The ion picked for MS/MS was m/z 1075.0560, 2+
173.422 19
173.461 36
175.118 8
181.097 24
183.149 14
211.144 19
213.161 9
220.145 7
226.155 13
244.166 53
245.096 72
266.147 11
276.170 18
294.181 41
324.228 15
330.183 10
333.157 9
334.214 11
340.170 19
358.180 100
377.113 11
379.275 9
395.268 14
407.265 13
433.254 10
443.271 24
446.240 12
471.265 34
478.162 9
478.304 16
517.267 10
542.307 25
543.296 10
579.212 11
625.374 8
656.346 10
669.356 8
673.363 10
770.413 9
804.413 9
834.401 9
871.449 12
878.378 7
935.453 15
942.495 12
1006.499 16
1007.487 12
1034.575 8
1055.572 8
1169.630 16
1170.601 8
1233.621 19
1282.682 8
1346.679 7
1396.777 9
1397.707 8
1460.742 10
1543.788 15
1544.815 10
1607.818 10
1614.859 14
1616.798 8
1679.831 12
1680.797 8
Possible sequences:
#1 M[+15.9949]PLIAFNINLATTNM[+15.9949]DIPK [0.99]
Calculated monoisotopic mass: 2148.0959 Da
Explained intensity: 64%
Cleavages seen: 10 of 18
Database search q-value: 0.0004
Organism: Fusobacterium nucleatum
Neutral mass: 2148.097 Da
What each peak is: {"244.17": "y2+", "834.40": "y7+", "935.45": "y8+", "1006.50": "y9+", "1233.62": "y11+", "1460.74": "y13+", "1607.82": "y14+", "804.41": "y14++", "245.10": "b2+", "358.18": "b3+", "471.27": "b4+", "542.31": "b5+", "226.16": "y2-H2O+", "669.36": "y6-CH4SO+", "871.45": "y8-CH4SO+", "942.50": "y9-CH4SO+", "1055.57": "y10-CH4SO+", "1614.86": "y15-CH4SO+", "181.10": "b2-CH4SO+", "294.18": "b3-CH4SO+", "340.17": "b3-H2O+", "407.27": "b4-CH4SO+", "478.30": "b5-CH4SO+", "625.37": "b6-CH4SO+", "330.18": "a3+", "443.27": "a4+", "324.23": "internal-PLI", "333.16": "internal-AFN", "377.11": "internal-NM[+15.9949]D", "395.27": "internal-PLIA", "446.24": "internal-IAFN", "478.16": "internal-TNM[+15.9949]D"}

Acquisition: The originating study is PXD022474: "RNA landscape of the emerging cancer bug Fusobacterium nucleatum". Organism: Fusobacterium nucleatum subsp. nucleatum ATCC 23726. Recorded for this sample: strain: ATCC 23726. The proteins underwent trypsin digestion. Precursors were fragmented using HCD; instrument: Orbitrap Fusion.